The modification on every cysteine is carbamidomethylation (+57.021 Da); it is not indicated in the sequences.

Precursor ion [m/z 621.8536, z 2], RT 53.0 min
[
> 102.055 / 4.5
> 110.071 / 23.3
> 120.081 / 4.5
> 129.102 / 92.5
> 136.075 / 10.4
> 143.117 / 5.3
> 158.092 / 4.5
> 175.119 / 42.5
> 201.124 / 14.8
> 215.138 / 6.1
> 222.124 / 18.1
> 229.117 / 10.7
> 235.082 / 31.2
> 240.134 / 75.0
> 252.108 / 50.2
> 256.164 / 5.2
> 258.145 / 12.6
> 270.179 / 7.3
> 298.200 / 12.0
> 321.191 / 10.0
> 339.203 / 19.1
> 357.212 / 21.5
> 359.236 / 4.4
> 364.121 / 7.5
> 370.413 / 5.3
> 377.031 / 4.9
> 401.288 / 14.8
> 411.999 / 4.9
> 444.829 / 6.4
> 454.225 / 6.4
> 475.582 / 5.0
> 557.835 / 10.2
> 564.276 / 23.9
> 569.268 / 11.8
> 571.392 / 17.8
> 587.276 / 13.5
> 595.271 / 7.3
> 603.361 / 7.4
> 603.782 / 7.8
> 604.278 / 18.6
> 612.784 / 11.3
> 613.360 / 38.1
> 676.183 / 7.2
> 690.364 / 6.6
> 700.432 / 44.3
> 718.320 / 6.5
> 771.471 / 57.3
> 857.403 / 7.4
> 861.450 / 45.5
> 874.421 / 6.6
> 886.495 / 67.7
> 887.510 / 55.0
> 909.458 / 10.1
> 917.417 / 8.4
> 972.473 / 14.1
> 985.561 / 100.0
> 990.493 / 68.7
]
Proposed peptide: EKVDAEAVLIR (prob. 99%)
Mods: none; Formula: C54H95N15O18; Monoisotopic mass: 1241.6980 Da; Neutral mass: 1241.693 Da
Fragment assignments: 175.12 = y1 +R | 401.29 = y3 +LI | 571.39 = y5 +AV | 700.43 = y6 +E | 771.47 = y7 +A | 886.50 = y8 +D | 985.56 = y9 +V | 258.15 = b2 +EK | 357.21 = b3 +V | 158.09 = y1-17 | 240.13 = b2-18 | 339.20 = b3-18 | 454.23 = b4-18 | 102.06 = a1

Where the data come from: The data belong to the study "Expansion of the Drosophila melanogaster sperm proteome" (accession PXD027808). The sample was prepared from Drosophila melanogaster. Sample details: strain: w1118; material: sperm from seminal vesicles; time: 7 days old; medium: cornmeal medium. The protein sample was treated with trypsin for digestion. The mass spectrometer used for acquisition was Q Exactive.